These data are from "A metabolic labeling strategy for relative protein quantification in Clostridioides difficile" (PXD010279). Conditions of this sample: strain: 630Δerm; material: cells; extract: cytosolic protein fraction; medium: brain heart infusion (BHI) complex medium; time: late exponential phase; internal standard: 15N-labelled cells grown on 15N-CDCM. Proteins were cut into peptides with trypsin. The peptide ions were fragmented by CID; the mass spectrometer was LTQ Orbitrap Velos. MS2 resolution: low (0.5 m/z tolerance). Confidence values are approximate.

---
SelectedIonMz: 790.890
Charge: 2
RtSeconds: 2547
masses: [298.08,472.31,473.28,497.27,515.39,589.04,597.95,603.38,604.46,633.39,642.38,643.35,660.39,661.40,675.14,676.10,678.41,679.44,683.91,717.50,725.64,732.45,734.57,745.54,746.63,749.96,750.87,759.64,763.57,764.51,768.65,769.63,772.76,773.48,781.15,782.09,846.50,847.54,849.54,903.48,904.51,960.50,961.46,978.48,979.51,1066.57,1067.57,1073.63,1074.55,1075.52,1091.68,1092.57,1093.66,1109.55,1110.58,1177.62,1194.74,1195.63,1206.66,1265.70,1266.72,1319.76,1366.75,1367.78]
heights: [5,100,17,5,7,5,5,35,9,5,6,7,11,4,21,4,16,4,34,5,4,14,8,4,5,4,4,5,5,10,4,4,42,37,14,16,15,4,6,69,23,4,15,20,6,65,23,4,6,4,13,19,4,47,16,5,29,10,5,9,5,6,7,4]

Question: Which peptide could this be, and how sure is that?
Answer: ITTAQYGNEMPLSR
Estimated confidence: 0.99

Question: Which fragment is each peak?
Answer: 472.31 is y4+, 903.48 is y8+, 1066.57 is y9+, 1109.55 is b10+, 603.38 is y5+, 683.91 is y12++, 1194.74 is y10+, 1067.57 is y9+ isotope, 904.51 is y8+ isotope, 978.48 is b9+, 1092.57 is b10-NH3+, 473.28 is y4+ isotope, 1110.58 is b10+ isotope, 782.09 is precursor-H2O++, 678.41 is b6+, 961.46 is b9-NH3+, 846.50 is y7+, 732.45 is y6+, 1091.68 is b10-H2O+, 660.39 is b6-H2O+, 1195.63 is y10+ isotope, 604.46 is y5+ isotope, 1265.70 is y11+, 734.57 is y13++, 1366.75 is y12+, 515.39 is b5+, 1319.76 is b12+, 849.54 is b8+, 979.51 is b9+ isotope, 717.50 is b7-H2O+, 633.39 is y11++, 497.27 is b5-H2O+, 597.95 is y10++, 1206.66 is b11+, 1177.62 is y10-NH3+, 1266.72 is y11+ isotope, 1093.66 is b10-NH3+ isotope, 847.54 is y7+ isotope, 960.50 is b9-H2O+, 679.44 is b6+ isotope, 1367.78 is y12+ isotope

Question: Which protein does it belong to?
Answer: (R)-2-hydroxy-4-methylpentanoate CoA-transferase (hadA, Q5U921), residues 214 to 227.

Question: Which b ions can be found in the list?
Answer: b5, b6, b8, b9, b10, b11 and b12.

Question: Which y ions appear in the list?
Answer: y4, y5, y6, y7, y8, y9, y10, y11, y12 and y13.

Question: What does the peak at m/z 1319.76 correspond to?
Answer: What appears at m/z 1319.76 is b12+, namely the first 12 residues (ITTAQYGNEMPL), charge 1+.